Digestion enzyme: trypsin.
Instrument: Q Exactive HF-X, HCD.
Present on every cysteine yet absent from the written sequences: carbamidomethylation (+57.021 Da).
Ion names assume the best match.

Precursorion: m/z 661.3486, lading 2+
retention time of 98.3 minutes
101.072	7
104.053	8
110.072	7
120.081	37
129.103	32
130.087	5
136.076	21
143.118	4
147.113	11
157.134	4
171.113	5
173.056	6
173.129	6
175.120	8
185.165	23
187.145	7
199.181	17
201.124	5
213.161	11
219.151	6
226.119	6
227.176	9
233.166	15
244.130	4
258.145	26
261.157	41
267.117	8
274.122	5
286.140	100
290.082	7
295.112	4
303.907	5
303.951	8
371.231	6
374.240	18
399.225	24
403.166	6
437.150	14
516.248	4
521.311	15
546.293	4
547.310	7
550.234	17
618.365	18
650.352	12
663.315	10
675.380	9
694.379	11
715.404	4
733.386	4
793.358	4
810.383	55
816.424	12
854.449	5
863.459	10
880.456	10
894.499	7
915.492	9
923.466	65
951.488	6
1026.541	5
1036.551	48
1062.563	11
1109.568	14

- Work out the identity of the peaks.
  - 147.113: y(1)
- 261.157: y(2)
- 374.240: y(3)
- 521.311: y(4)
- 650.352: y(5)
- 810.383: y(6)
- 923.466: y(7)
- 1036.551: y(8)
- 173.056: b(2)
- 286.140: b(3)
- 399.225: b(4)
- 129.103: y(1)-H2O
- 130.087: y(1)-NH3
- 244.130: y(2)-NH3
- 793.358: y(6)-NH3
- 258.145: a(3)
- 143.118: GI-CO internal
- 171.113: GI internal
- 199.181: II-CO internal
- 227.176: II internal
- 274.122: LC internal
- 290.082: CE internal
- 403.166: LCE internal
- 437.150: CEF internal
- 516.248: ILCE internal
- 550.234: LCEF internal
- 120.081: imm(F)

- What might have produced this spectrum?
    DGIILCEFINK: 0.99
Probable second peptide in the scan: VLGTAFDPFLGGK (2+, m/z 661.36): b(2) 213.161, b(4) 371.231, y(6) 618.365, y(7) 733.386, y(8) 880.456, y(11) 1109.568